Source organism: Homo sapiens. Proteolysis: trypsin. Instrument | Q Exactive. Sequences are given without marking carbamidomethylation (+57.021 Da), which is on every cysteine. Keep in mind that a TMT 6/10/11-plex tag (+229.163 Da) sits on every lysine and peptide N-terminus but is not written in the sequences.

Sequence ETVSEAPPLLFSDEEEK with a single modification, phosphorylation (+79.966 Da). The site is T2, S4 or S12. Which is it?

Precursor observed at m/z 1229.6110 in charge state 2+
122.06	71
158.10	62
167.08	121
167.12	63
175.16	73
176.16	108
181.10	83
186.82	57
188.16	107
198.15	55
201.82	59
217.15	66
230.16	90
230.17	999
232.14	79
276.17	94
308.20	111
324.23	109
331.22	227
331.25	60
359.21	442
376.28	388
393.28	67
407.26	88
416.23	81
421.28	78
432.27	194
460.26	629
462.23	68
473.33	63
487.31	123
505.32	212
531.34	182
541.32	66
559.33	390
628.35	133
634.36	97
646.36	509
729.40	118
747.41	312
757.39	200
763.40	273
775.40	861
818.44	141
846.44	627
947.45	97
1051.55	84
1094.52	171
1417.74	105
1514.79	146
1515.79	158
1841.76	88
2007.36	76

It is S12, and not S4, that fits b4+ at 646.36, b5+ at 775.40 and b6+ at 846.44. Modification at S12 explains b2+ at 460.26, b5+ at 775.40 and b6+ at 846.44; modification at T2 does not. The modification is on S12: ETVSEAPPLLFS[+79.9663]DEEEK.

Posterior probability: 99%
Assignments:
230.17,tag ion
308.20,internal PPL
324.23,internal PLL
331.22,a1+
359.21,b1+
376.28,y1+
421.28,internal PPLL
432.27,a2+
460.26,b2+
487.31,y2-H2O+
505.32,y2+
531.34,a3+
541.32,b3-H2O+
559.33,b3+
628.35,b4-H2O+
634.36,y3+
646.36,b4+
747.41,a5+
757.39,b5-H2O+
763.40,y4+
775.40,b5+
818.44,a6+
846.44,b6+
947.45,y6-H3PO4+
1094.52,y7-H3PO4+
1417.74,y10-H3PO4+
1514.79,y11-H3PO4+
1515.79,y11-H3PO4+ isotope